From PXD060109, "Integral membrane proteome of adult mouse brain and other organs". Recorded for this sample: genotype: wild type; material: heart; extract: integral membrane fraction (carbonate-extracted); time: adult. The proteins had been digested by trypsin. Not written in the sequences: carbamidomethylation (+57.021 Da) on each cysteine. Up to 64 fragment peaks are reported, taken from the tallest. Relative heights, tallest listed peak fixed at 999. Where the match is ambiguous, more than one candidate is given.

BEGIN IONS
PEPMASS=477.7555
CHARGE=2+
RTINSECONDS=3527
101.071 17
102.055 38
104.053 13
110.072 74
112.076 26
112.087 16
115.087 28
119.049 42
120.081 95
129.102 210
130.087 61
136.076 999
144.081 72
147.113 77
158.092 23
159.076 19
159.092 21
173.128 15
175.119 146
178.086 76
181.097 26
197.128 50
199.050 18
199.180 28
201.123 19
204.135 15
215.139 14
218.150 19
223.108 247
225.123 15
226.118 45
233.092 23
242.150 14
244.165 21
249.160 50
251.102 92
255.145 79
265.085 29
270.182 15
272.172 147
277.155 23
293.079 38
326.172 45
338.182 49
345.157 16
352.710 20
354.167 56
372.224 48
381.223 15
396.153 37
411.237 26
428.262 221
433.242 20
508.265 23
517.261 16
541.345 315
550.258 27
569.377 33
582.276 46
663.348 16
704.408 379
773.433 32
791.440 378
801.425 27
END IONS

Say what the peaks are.
136.076 is imm. Y, 704.408 is y5+, 791.440 is y6+, 541.345 is y4+, 223.108 is a2+, 428.262 is y3+, 272.172 is y2+, 175.119 is y1+, 251.102 is b2+, 255.145 is y2-NH3+, 249.160 is internal YL-CO, 396.153 is b3-H2O+, 773.433 is y6-H2O+, 411.237 is y3-NH3+, 277.155 is internal YL, 158.092 is y1-NH3+, 233.092 is b2-H2O+, 433.242 is internal YLK(fo), 352.710 is y5++, 112.087 is imm. R-NH3, 270.182 is internal LK(fo)

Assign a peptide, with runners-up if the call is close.
* YSYLK(fo)PR (strong, 90%)

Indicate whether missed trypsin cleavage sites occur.
The peptide contains none.

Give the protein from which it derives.
ATP synthase F(0) complex subunit e, mitochondrial (Atp5me, Q06185), residues 30 to 36.

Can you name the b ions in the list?
b2.